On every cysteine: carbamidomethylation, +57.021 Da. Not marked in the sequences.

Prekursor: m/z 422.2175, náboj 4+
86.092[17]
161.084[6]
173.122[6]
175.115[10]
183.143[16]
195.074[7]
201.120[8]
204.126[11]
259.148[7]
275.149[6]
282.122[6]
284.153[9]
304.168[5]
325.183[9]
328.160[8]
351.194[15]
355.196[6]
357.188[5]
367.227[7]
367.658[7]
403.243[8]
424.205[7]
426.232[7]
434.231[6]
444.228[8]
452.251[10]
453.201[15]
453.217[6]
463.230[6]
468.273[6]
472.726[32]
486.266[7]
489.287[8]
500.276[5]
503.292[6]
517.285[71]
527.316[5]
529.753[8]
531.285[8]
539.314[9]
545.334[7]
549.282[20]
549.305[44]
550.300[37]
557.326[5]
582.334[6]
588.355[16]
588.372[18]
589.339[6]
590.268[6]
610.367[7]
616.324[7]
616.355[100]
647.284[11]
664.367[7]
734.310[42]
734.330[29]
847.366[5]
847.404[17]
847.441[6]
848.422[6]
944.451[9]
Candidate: TSILAAANPISGHYDR
Certainty: 99%
Next best: none
PTMs: none
Precursor error: -7.3 ppm
Matched intensity: 19%
Bonds covered: 8 of 15
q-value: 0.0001
From protein: DNA replication licensing factor MCM6 (MCM6, Q14566)
Organism: Homo sapiens
Order taken from the database: T1-A6, Y14-R16
Interpreted peaks: 472.726 = y8 2+, 734.330 = y6, 847.404 = y7, 647.284 = y5, 944.451 = y8, 539.314 = b6-H2O, 529.753 = y9 2+, 367.658 = y6 2+, 424.205 = y7 2+, 610.367 = b7-H2O, 468.273 = b5-H2O, 590.268 = y4, 453.217 = y3, 557.326 = b6

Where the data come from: Sample organism: Homo sapiens. Sample conditions: strain: 201B7 induced pluripotent stem cell line (passage 32); material: cell lysate tryptic digest. Digestion was done with trypsin. MS used: TripleTOF 5600.